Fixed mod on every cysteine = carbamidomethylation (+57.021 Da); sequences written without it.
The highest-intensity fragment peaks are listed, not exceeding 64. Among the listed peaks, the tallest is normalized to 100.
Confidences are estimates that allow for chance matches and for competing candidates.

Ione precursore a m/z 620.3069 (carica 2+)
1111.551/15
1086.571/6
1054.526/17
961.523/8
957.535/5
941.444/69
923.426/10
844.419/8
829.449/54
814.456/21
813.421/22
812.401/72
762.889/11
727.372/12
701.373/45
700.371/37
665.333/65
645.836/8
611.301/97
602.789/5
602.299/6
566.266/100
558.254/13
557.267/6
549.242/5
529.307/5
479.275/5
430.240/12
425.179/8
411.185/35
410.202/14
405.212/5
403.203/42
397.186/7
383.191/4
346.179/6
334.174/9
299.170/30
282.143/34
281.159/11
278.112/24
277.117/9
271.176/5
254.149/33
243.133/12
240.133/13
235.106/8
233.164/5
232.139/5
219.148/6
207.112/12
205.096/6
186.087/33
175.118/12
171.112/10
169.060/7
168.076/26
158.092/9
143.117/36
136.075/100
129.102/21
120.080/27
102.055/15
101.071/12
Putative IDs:
  QGIEFVYGNGR (very strong, 99%)
Mods: none
Explained intensity: 69%
Backbone bonds with an ion: 10 of 10
From protein: UDP-glucose 4,6-dehydratase (AXG93_4666s1170, A0A176W4M3)
Observed mass: 1238.599 Da
Order not shown by the fragments: none
Marked peaks: y5 = 566.266; imm(Y) = 136.075; parent-H2O^2 = 611.301; y7 = 812.401; y8 = 941.444; y6 = 665.333; y4 = 403.203; internal-GI-CO = 143.117; b4-NH3 = 411.185; b3-NH3 = 282.143; b2 = 186.087; b3 = 299.170; imm(F) = 120.080; b2-H2O = 168.076; y9 = 1054.526; y10 = 1111.551; imm(E) = 102.055; b4-H2O = 410.202; b5-NH3 = 558.254; a1 = 101.071; y1 = 175.118; internal-IE = 243.133; b3-H2O = 281.159; internal-GI = 171.112; y8-H2O = 923.426; internal-EF = 277.117; a2 = 158.092; b2-NH3 = 169.060; b5-H2O = 557.267; y3 = 346.179; y5-NH3 = 549.242; y2 = 232.139; a3 = 271.176

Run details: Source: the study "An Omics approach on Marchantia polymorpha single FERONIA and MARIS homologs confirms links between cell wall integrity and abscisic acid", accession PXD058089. The sample is from Marchantia polymorpha. Enzyme used for proteolysis: trypsin. MS2 spectra: HCD, acquired on Q Exactive Plus.